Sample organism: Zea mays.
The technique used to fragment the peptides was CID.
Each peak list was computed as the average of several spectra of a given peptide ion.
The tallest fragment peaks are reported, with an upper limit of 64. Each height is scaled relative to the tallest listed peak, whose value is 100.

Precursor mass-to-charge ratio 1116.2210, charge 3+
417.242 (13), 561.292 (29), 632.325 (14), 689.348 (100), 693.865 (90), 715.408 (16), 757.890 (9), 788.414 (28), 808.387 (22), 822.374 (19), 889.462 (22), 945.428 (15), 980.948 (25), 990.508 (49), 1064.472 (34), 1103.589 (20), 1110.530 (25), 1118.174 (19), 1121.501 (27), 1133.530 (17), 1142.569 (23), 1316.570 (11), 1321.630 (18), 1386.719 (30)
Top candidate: GIFVSC[+57.0215]SAGNAGPGAATLSNGAPWITTVGAGTIDR
How sure: 0.90
Monoisotopic mass: 3345.6412 Da | Intensity explained: 75% | Residues whose order the peaks leave open: G1-V4, S5-A8, G9-A11, P13-N20, G21-A22, P23-W24, G31-R35
Fragment ions: 561.292 is y5 | 632.325 is y6 +A | 689.348 is y7 +G | 788.414 is y8 +V | 889.462 is y9 +T | 990.508 is y10 +T | 1103.589 is y11 +I | 1386.719 is y13 +PW | 693.865 is y13^2 | 757.890 is y15^2 +GA | 417.242 is b4 | 822.374 is b8 | 1064.472 is b11 +GNA | 1121.501 is b12 +G | 1110.530 is p-NH3^3